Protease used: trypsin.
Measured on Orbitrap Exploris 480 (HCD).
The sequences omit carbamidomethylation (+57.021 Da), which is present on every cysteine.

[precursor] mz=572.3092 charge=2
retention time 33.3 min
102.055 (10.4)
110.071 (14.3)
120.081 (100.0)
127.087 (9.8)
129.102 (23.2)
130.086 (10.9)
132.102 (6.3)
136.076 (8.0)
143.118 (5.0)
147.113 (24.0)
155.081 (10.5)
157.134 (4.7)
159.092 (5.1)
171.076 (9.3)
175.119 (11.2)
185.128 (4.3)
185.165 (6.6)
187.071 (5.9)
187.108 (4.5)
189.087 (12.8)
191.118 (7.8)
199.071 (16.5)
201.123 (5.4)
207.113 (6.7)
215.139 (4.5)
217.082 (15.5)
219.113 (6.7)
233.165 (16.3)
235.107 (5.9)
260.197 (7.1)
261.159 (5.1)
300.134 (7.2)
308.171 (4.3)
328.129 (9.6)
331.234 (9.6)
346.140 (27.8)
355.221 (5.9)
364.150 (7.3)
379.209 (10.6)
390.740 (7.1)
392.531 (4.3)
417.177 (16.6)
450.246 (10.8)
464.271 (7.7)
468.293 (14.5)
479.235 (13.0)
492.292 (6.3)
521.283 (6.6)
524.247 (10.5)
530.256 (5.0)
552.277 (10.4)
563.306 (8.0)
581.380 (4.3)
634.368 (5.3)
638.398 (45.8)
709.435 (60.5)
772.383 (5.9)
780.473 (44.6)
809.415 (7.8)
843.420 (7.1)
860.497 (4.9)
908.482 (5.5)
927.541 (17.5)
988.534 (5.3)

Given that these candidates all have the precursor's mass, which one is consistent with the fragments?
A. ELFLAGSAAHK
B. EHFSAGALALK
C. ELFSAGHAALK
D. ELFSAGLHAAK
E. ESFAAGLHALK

ESFAAGLHALK (E).

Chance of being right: 0.99
Interpreted peaks:
ion	m/z
a1	102.055
imm(H)	110.071
imm(F)	120.081
y1-H2O	129.102
y1-NH3	130.086
y1	147.113
int. AL-CO	157.134
int. AL	185.128
a2	189.087
int. FA-CO	191.118
b2-H2O	199.071
int. SF-CO	207.113
b2	217.082
int. FA	219.113
int. SF	235.107
y2	260.197
int. GLH	308.171
y3	331.234
b3-H2O	346.140
y7++	355.221
b3	364.150
int. AGLH	379.209
y8++	390.740
b4-H2O	417.177
y9++	464.271
y4	468.293
precursor-H2O++	563.306
y5	581.380
y6	638.398
y7	709.435
y8	780.473
y9	927.541